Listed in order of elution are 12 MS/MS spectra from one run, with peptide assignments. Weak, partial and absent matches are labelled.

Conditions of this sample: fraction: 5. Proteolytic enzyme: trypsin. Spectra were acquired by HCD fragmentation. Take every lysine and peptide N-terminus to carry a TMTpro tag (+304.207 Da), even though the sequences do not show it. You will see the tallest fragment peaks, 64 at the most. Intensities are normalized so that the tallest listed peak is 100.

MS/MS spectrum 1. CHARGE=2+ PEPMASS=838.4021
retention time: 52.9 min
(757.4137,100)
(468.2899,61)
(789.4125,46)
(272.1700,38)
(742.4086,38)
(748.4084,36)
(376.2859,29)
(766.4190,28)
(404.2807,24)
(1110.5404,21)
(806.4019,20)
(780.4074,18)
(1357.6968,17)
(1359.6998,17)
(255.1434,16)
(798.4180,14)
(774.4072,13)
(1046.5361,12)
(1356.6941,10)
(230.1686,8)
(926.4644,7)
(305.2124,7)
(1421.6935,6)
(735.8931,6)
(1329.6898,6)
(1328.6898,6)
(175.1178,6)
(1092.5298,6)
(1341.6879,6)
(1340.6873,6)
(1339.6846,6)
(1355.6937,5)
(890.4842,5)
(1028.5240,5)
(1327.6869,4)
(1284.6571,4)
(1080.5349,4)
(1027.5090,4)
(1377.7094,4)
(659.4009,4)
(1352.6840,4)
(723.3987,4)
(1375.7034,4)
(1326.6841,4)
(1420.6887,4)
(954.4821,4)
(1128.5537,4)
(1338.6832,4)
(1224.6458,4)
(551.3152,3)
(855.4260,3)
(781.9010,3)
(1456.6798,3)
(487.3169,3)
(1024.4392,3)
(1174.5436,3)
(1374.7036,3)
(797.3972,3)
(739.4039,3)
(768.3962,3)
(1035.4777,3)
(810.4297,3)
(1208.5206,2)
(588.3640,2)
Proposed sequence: VM(+15.99)TASGSSS(+79.97)PVPR
Chance of being right: 0.90
Runners-up: VM(+15.99)TASGSS(+79.97)SPVPR (prob. 0.10)
Molecular formula: C60[13C]7H116N17[15N]2O26PS
Explained intensity: 43%
Bond coverage: 9 of 12
Peak identities, taking the likeliest candidate: 175.1178 y1; 255.1434 y2-NH3; 272.1700 y2; 305.2124 tag ion; 376.2859 a1; 404.2807 b1; 468.2899 y4; 487.3169 b2-CH4SO; 551.3152 b2; 588.3640 b3-CH4SO; 659.4009 b4-CH4SO; 723.3987 b4; 768.3962 y8-H3PO4; 789.4125 parent-H3PO4(2+); 806.4019 parent-CH4SO(2+); 810.4297 b5; 855.4260 y9-H3PO4; 890.4842 b7-CH4SO; 926.4644 y10-H3PO4; 954.4821 b7; 1024.4392 y10; 1027.5090 y11-H3PO4; 1110.5404 b9-H3PO4; 1174.5436 y12-H3PO4; 1208.5206 b9

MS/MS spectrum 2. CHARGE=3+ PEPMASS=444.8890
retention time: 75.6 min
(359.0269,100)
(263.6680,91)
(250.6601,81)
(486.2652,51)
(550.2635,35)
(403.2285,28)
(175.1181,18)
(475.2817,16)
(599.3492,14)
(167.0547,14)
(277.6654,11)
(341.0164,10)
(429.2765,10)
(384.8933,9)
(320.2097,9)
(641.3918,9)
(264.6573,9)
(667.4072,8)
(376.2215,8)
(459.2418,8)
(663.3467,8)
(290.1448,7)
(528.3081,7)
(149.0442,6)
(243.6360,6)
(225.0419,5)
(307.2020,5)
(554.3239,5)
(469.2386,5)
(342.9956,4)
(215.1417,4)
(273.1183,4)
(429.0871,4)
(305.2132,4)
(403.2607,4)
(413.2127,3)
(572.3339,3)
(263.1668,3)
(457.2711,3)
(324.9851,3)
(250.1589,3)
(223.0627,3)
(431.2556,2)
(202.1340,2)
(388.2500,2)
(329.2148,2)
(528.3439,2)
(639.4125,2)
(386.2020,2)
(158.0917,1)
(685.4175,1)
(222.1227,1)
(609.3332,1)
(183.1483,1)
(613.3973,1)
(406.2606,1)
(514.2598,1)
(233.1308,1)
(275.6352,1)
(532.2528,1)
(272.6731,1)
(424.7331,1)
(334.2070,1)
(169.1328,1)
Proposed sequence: TS(+79.97)PLM(+15.99)LDR
Chance of being right: 0.95
Molecular formula: C47[13C]7H95N12[15N]2O20PS
Explained intensity: 30%
Bond coverage: 6 of 7
Peak identities: 158.0917 y1-NH3; 175.1181 y1; 243.6360 y4-CH4SO(2+); 273.1183 y2-NH3; 275.6352 y4(2+); 290.1448 y2; 305.2132 tag ion; 386.2020 y3-NH3; 403.2285 y3; 406.2606 b1; 475.2817 b2-H3PO4; 486.2652 y4-CH4SO; 532.2528 y4-H2O; 550.2635 y4; 572.3339 b3-H3PO4; 599.3492 y5-CH4SO; 663.3467 y5; 685.4175 b4-H3PO4

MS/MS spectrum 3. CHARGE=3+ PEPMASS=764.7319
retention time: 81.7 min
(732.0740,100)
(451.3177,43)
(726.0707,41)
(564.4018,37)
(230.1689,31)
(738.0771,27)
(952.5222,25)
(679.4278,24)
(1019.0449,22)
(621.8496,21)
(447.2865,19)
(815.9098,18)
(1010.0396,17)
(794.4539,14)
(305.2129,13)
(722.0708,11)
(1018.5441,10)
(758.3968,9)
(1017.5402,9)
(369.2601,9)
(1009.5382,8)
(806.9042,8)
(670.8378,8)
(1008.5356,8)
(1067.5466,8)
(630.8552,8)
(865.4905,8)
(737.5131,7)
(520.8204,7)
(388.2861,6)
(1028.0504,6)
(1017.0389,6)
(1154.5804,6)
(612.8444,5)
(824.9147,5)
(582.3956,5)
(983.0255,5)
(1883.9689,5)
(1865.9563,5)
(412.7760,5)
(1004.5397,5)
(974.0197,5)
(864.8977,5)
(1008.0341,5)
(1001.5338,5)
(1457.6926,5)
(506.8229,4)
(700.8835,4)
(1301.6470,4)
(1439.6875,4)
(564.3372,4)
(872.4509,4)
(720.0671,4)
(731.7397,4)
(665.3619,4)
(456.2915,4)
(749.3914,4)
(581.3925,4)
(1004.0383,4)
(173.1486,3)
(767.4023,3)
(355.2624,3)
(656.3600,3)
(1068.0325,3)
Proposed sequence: KSSFSN(+0.98)S(+79.97)ADDIK
Chance of being right: 0.80
Peak identities: 305.2129 tag ion; 369.2601 b1(2+); 412.7760 b2(2+); 447.2865 b3-H2O(2+); 451.3177 y1; 456.2915 b3(2+); 520.8204 b4-H2O(2+); 564.3372 b5-H2O(2+); 564.4018 y2; 621.8496 b6-H2O(2+); 630.8552 b6(2+); 665.3619 b7-H3PO4(2+); 679.4278 y3; 700.8835 b8-H3PO4(2+); 732.0740 parent-H3PO4(3+); 737.5131 b1; 758.3968 b9-H3PO4(2+); 794.4539 y4; 815.9098 b10-H3PO4(2+); 864.8977 b10(2+); 865.4905 y5; 872.4509 b11-H3PO4(2+); 1457.6926 y11-H3PO4

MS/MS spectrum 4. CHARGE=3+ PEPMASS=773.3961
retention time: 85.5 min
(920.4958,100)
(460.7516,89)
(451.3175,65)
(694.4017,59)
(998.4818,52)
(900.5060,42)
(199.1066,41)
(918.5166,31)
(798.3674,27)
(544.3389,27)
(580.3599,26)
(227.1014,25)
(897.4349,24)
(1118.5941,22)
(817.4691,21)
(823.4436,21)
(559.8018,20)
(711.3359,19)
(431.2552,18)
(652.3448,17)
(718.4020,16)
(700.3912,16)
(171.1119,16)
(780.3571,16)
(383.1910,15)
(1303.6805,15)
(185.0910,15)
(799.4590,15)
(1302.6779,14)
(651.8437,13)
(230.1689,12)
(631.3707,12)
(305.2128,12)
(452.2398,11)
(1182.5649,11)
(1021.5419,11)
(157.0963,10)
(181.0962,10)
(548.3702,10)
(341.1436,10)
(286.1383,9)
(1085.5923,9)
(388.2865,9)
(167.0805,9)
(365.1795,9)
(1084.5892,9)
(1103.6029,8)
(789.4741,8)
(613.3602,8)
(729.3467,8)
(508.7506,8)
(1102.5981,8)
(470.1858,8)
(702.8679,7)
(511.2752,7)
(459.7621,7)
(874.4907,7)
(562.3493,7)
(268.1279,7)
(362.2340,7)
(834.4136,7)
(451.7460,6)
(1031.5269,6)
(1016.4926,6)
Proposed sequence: GS(+79.97)LSSVTPSPTPENEK
Chance of being right: 0.99
Molecular formula: C84[13C]14H163N20[15N]4O37P
Explained intensity: 83%
Bond coverage: 10 of 15
Peak identities: 157.0963 PS-CO internal; 167.0805 PS-H2O internal; 171.1119 TP-CO internal; 181.0962 TP-H2O internal; 185.0910 PS internal; 199.1066 TP internal; 227.1014 PE internal; 268.1279 TPS-H2O internal; 286.1383 TPS internal; 305.2128 tag ion; 341.1436 PEN internal; 362.2340 b1; 383.1910 TPSP internal; 431.2552 b2-H3PO4; 451.3175 y1; 451.7460 y5-H2O(2+); 452.2398 y5-NH3(2+); 460.7516 y5(2+); 470.1858 PENE internal; 511.2752 y6(2+); 544.3389 b3-H3PO4; 559.8018 y7(2+); 562.3493 y2-H2O; 580.3599 y2; 631.3707 b4-H3PO4; 651.8437 y9(2+); 652.3448 y9(2+) isotope; 694.4017 y3; 711.3359 b4-H2O; 718.4020 b5-H3PO4; 729.3467 b4; 798.3674 b5-H2O; 817.4691 b6-H3PO4; 823.4436 y4; 897.4349 b6-H2O; 918.5166 b7-H3PO4; 920.4958 y5; 998.4818 b7-H2O; 1016.4926 b7; 1021.5419 y6; 1102.5981 b9-H3PO4; 1103.6029 b9-H3PO4 isotope; 1118.5941 y7; 1182.5649 b9-H2O; 1302.6779 y9; 1303.6805 y9 isotope

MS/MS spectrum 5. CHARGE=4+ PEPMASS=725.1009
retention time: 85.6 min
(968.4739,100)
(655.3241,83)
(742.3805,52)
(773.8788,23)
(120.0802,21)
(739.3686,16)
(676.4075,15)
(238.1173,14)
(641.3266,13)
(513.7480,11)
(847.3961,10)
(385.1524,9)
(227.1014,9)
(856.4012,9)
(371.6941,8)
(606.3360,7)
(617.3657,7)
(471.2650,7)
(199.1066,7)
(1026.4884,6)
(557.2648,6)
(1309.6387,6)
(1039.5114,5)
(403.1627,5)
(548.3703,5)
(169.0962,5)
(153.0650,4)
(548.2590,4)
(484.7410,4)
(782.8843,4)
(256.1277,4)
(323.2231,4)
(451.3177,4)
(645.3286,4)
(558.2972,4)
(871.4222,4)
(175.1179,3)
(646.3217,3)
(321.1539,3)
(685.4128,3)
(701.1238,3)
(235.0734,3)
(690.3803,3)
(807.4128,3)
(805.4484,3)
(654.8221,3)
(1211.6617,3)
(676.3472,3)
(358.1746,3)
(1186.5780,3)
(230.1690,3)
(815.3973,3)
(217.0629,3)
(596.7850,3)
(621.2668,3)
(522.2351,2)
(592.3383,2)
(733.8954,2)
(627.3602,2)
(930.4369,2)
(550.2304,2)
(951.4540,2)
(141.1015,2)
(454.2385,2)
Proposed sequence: SRS(+79.97)PVDSPVPASM(+15.99)FAPEPSSPGAAR
Chance of being right: 0.85
Runners-up: S(+79.97)RSPVDSPVPASM(+15.99)FAPEPSSPGAAR (prob. 0.15)
Molecular formula: C115[13C]7H195N32[15N]2O43PS
Explained intensity: 85%
Bond coverage: 15 of 24
Peak identities, taking the likeliest candidate: 120.0802 immonium F; 141.1015 PA-CO internal; 169.0962 PA internal; 175.1179 y1; 199.1066 PE-CO internal; 217.0629 SM(+15.99)-H2O internal; 227.1014 PE internal; 235.0734 SM(+15.99) internal; 238.1173 PAS-H2O internal; 256.1277 PAS internal; 358.1746 b3(2+); 371.6941 y8(2+); 403.1627 PASM(+15.99) internal; 454.2385 y5-NH3; 471.2650 y5; 484.7410 y10(2+); 513.7480 b6(2+); 548.2590 b7-H2O(2+); 550.2304 PASM(+15.99)F internal; 557.2648 b7(2+); 558.2972 y6; 596.7850 b8-H2O(2+); 606.3360 b9-H3PO4(2+); 617.3657 b3-H3PO4; 621.2668 PASM(+15.99)FA internal; 645.3286 y7; 646.3217 b9-H2O(2+); 655.3241 b9(2+); 690.3803 b11-H3PO4(2+); 733.8954 b12-H3PO4(2+); 739.3686 b11(2+); 742.3805 y8; 773.8788 b12-H2O(2+); 782.8843 b12(2+); 807.4128 b13-H3PO4(2+); 847.3961 b13-H2O(2+); 856.4012 b13(2+); 871.4222 y9; 951.4540 y10-NH3; 968.4739 y10; 1026.4884 b6; 1039.5114 y11; 1186.5780 y12; 1211.6617 b9-H3PO4; 1309.6387 b9

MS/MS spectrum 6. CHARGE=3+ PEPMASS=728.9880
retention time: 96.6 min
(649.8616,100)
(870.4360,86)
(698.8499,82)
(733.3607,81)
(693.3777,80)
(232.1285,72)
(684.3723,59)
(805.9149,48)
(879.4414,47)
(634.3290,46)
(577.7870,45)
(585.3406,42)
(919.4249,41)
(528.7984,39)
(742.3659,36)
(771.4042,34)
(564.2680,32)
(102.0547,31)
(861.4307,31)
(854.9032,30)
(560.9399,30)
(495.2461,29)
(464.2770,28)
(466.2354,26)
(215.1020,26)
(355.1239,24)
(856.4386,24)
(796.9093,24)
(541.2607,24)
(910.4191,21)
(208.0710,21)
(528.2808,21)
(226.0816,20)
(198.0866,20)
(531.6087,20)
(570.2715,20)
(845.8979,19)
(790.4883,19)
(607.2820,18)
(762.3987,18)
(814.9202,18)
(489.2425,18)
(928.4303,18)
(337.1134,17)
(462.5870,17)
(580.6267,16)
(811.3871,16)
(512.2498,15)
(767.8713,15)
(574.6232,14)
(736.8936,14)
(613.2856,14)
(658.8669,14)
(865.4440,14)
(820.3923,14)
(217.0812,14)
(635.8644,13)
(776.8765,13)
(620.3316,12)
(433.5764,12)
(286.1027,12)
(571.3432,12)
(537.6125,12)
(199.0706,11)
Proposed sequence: FRIS(+79.97)HELESSS(+79.97)SEVN
Chance of being right: 0.45
Runners-up: FRIS(+79.97)HELESS(+79.97)SSEVN (prob. 0.25); FRIS(+79.97)HELESSSS(+79.97)EVN (prob. 0.05)
Peak identities, taking the likeliest candidate: 102.0547 immonium E; 199.0706 ES-H2O internal; 215.1020 y2-NH3; 217.0812 ES internal; 232.1285 y2; 464.2770 b5-H3PO4(2+); 528.7984 b6-H3PO4(2+); 577.7870 b6(2+); 585.3406 b7-H3PO4(2+); 634.3290 b7(2+); 649.8616 b8-H3PO4(2+); 693.3777 b9-H3PO4(2+); 698.8499 b8(2+); 733.3607 b9-H2O(2+); 736.8936 b10-H3PO4(2+); 742.3659 b9(2+); 776.8765 b10-H2O(2+); 790.4883 b4-H3PO4; 820.3923 b11-H3PO4(2+); 928.4303 b13-H3PO4(2+)

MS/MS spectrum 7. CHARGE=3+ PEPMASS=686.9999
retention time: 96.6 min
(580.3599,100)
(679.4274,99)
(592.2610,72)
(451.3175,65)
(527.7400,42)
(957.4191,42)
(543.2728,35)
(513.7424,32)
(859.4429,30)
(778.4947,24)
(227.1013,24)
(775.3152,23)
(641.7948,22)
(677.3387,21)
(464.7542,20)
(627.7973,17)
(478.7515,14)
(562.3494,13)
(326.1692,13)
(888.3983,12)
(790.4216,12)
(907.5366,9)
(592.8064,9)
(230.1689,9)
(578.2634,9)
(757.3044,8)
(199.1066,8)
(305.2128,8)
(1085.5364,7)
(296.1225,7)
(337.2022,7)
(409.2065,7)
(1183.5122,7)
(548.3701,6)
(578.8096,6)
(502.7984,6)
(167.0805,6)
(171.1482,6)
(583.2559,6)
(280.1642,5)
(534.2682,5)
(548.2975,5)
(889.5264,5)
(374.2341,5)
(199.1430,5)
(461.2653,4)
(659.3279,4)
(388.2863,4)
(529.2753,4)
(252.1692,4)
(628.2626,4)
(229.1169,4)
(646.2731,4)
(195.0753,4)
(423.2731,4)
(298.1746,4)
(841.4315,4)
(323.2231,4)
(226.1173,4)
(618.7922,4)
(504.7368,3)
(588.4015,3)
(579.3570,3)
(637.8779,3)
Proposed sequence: S(+79.97)SSELS(+79.97)PEVVEK
Chance of being right: 0.85
Runners-up: SS(+79.97)SELS(+79.97)PEVVEK (prob. 0.10)
Molecular formula: C70[13C]14H143N15[15N]4O35P2
Explained intensity: 55%
Bond coverage: 9 of 11
Peak identities, taking the likeliest candidate: 171.1482 VV-CO internal; 199.1066 PE-CO internal; 199.1430 VV internal; 227.1013 PE internal; 229.1169 EV internal; 305.2128 tag ion; 326.1692 PEV internal; 451.3175 y1; 461.2653 b2-H3PO4; 502.7984 y6(2+); 548.2975 b3-H3PO4; 562.3494 y2-H2O; 580.3599 y2; 628.2626 b3-H2O; 646.2731 b3; 677.3387 b4-H3PO4; 679.4274 y3; 757.3044 b4-H2O; 775.3152 b4; 778.4947 y4; 790.4216 b5-H3PO4; 888.3983 b5; 889.5264 y5-H2O; 907.5366 y5; 957.4191 b6-H3PO4; 1183.5122 b8-H3PO4

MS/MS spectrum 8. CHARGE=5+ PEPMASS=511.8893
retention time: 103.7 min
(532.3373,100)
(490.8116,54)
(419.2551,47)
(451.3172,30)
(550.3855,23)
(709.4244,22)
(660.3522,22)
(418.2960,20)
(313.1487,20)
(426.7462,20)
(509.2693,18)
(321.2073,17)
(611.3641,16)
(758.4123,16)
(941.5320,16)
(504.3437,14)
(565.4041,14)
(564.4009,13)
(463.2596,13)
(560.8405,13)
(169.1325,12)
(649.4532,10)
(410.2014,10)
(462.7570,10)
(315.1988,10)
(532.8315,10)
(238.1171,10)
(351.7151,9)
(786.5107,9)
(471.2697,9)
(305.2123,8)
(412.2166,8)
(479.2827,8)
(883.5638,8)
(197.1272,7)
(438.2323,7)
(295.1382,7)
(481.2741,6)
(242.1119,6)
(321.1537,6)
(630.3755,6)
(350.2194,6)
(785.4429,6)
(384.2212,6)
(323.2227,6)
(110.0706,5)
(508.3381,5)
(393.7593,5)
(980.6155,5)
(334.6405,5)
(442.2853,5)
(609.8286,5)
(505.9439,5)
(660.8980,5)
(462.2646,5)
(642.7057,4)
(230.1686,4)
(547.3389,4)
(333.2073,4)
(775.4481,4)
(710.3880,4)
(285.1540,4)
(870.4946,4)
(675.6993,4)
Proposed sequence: NLPPSGAVPVTGT(+79.97)PPHVVK
Chance of being right: 0.98
Molecular formula: C101[13C]14H190N25[15N]4O33P
Explained intensity: 64%
Bond coverage: 13 of 18
Peak identities: 110.0706 immonium H; 169.1325 VP-CO internal; 197.1272 VP internal; 242.1119 PSG internal; 305.2123 tag ion; 313.1487 PSGA internal; 393.7593 y4(2+); 410.2014 PPSGA internal; 412.2166 PSGAV internal; 419.2551 b1; 442.2853 y5(2+); 451.3172 y1; 490.8116 y6(2+); 504.3437 a2; 505.9439 y11(3+); 509.2693 PPSGAV internal; 532.3373 b2; 550.3855 y2; 560.8405 y8-H3PO4(2+); 609.8286 y8(2+); 611.3641 y9-H3PO4(2+); 649.4532 y3; 660.3522 y9(2+); 660.8980 y10-H3PO4(2+); 758.4123 y11(2+); 786.5107 y4; 870.4946 b6; 883.5638 y5; 941.5320 b7; 980.6155 y6

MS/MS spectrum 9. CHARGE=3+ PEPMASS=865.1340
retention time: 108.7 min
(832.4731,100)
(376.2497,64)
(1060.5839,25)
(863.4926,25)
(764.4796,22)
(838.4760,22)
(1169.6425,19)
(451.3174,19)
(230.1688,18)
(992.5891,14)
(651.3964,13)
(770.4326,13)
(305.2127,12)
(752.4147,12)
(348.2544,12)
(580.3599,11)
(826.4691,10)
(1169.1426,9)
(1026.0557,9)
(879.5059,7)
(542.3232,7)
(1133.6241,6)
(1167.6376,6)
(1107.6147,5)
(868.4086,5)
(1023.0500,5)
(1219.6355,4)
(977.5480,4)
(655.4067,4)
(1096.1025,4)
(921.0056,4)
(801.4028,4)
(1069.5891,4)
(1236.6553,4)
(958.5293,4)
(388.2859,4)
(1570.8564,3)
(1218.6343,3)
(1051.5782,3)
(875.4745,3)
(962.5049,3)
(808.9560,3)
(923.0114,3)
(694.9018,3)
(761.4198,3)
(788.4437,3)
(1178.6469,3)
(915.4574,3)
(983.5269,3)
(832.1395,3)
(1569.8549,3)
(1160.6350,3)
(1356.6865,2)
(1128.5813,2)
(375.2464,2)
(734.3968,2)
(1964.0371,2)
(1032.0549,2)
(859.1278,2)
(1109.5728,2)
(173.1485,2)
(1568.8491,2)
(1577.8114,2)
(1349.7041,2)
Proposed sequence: APS(+79.97)IDGKEDLDLAEK
Chance of being right: 0.99
Molecular formula: C92[13C]21H189N20[15N]6O39P
Explained intensity: 73%
Bond coverage: 12 of 14
Peak identities: 305.2127 tag ion; 348.2544 a1; 376.2497 b1; 451.3174 y1; 542.3232 b3-H3PO4; 580.3599 y2; 651.3964 y3; 655.4067 b4-H3PO4; 694.9018 b8-H3PO4(2+); 734.3968 DGKE internal; 752.4147 b9-H3PO4(2+); 764.4796 y4; 770.4326 b5-H3PO4; 801.4028 b9(2+); 808.9560 b10-H3PO4(2+); 826.4691 y9-NH3(2+); 832.4731 parent-H3PO4(3+); 859.1278 parent-H2O(3+); 863.4926 y10(2+); 868.4086 b5; 879.5059 y5; 915.4574 b11(2+); 921.0056 y11(2+); 923.0114 b12-H3PO4(2+); 958.5293 b13-H3PO4(2+); 977.5480 y12(2+); 992.5891 y6; 1023.0500 b14-H3PO4(2+); 1060.5839 y14-H3PO4(2+); 1107.6147 y7; 1109.5728 y14(2+); 1219.6355 y8-NH3; 1236.6553 y8

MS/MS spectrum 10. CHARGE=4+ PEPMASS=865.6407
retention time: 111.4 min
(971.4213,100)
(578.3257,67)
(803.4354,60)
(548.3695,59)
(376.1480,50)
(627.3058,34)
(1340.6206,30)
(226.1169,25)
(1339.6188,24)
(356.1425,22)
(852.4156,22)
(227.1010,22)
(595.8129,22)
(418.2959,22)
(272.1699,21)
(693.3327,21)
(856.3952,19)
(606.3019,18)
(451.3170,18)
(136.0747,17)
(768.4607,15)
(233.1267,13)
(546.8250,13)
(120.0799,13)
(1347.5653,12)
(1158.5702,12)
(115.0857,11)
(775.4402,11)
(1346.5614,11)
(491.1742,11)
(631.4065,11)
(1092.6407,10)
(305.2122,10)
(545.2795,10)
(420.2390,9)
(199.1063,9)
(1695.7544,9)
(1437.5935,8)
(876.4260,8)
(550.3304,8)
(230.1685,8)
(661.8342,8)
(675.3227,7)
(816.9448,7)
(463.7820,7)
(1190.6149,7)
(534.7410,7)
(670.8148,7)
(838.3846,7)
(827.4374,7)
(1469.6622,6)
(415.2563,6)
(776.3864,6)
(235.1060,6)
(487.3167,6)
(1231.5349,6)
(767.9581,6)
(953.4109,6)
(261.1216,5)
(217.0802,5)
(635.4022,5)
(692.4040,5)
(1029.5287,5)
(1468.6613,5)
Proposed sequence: DGESYDPYDFSEAETQMPQVHT(+79.97)PK
Chance of being right: 0.95
Molecular formula: C136[13C]14H222N31[15N]4O54PS
Explained intensity: 51%
Bond coverage: 10 of 23
Peak identities: 120.0799 immonium F; 136.0747 immonium Y; 217.0802 ES internal; 226.1169 PQ internal; 233.1267 PY-CO internal; 235.1060 FS internal; 261.1216 PY internal; 305.2122 tag ion; 376.1480 YDP internal; 420.2390 b1; 451.3170 y1; 491.1742 DPYD internal; 546.8250 y7-H3PO4(2+); 548.3695 y2; 595.8129 y7(2+); 606.3019 b3; 631.4065 y3-H3PO4; 675.3227 b4-H2O; 693.3327 b4; 768.4607 y4-H3PO4; 838.3846 b5-H2O; 856.3952 b5; 953.4109 b6-H2O; 971.4213 b6; 1092.6407 y7-H3PO4; 1190.6149 y7; 1231.5349 b8; 1346.5614 b9; 1347.5653 b9 isotope

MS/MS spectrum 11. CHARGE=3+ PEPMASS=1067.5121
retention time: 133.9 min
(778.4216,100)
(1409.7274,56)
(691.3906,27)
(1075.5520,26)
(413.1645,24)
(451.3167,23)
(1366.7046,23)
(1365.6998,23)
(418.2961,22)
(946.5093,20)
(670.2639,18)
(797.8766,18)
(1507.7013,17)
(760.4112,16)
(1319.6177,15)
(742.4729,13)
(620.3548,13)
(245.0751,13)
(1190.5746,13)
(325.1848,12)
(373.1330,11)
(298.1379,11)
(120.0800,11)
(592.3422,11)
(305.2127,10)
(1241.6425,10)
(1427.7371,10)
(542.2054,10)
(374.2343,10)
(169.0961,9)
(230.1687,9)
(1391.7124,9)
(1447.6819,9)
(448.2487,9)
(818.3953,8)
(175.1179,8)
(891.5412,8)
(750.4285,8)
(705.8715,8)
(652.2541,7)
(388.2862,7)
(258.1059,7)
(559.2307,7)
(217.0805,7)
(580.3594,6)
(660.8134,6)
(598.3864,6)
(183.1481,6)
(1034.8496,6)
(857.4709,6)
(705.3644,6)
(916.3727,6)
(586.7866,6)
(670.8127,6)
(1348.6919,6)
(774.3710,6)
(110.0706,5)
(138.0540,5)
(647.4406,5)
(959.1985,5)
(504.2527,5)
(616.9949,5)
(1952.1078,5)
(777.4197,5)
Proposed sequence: LSDASPAEDEQFVPAPLNVAETS(+79.97)SSVR
Chance of being right: 0.60
Runners-up: LSDASPAEDEQFVPAPLNVAET(+79.97)SSSVR (prob. 0.30)
Peak identities, taking the likeliest candidate: 120.0800 immonium F; 169.0961 PA internal; 175.1179 y1; 217.0805 ED-CO internal; 245.0751 ED internal; 258.1059 EQ internal; 298.1379 PAE internal; 305.2127 tag ion; 325.1848 PLN internal; 373.1330 DEQ internal; 413.1645 PAED internal; 418.2961 b1; 448.2487 y4; 542.2054 PAEDE internal; 592.3422 PAPLNV internal; 620.3548 b3; 670.2639 PAEDEQ internal; 691.3906 b4; 705.3644 y14-H3PO4(2+); 705.8715 y14-H3PO4(2+) isotope; 750.4285 a5; 760.4112 b5-H2O; 778.4216 b5; 818.3953 y8-H3PO4; 857.4709 b6-H2O; 916.3727 y8; 946.5093 b7; 1034.8496 parent-H3PO4(3+); 1075.5520 b8; 1190.5746 b9; 1241.6425 y12-H3PO4; 1319.6177 b10; 1409.7274 y14-H3PO4; 1447.6819 b11; 1507.7013 y14

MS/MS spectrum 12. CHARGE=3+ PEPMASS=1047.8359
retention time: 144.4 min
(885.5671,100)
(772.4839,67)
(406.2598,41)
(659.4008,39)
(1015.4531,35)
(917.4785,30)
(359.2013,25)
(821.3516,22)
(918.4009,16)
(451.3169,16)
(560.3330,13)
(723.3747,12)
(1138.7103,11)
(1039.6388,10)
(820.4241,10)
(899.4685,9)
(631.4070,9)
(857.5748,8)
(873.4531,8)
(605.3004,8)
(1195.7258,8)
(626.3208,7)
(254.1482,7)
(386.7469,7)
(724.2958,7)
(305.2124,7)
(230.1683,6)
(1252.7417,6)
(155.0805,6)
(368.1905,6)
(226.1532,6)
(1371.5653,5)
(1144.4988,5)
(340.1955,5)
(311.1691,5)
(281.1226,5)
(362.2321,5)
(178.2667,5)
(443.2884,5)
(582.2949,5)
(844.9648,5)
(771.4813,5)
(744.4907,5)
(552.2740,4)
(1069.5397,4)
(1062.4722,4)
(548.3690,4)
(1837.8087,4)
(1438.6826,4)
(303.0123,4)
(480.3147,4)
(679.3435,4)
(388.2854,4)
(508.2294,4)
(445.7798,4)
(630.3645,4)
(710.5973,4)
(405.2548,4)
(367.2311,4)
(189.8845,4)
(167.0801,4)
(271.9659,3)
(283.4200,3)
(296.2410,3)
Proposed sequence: TPGVLLPGVGGPSAFGM(+15.99)TS(+79.97)PPPPTS(+79.97)PSR
Chance of being right: 0.75
Runners-up: TPGVLLPGVGGPS(+79.97)AFGM(+15.99)TSPPPPTS(+79.97)PSR (prob. 0.10); TPGVLLPGVGGPSAFGM(+15.99)T(+79.97)SPPPPTS(+79.97)PSR (prob. 0.05)
Peak identities, taking the likeliest candidate: 155.0805 PG internal; 254.1482 PGV internal; 305.2124 tag ion; 311.1691 PGVG internal; 359.2013 y3; 367.2311 PGVL internal; 368.1905 PGVGG internal; 406.2598 b1; 480.3147 PGVLL internal; 508.2294 y9(2+); 560.3330 b3; 626.3208 y6-H3PO4; 631.4070 a4; 659.4008 b4; 723.3747 y7-H3PO4; 724.2958 y6; 744.4907 a5; 772.4839 b5; 820.4241 y8-H3PO4; 821.3516 y7; 857.5748 a6; 885.5671 b6; 917.4785 y9-H3PO4; 918.4009 y8; 1015.4531 y9; 1039.6388 b8; 1138.7103 b9; 1195.7258 b10; 1252.7417 b11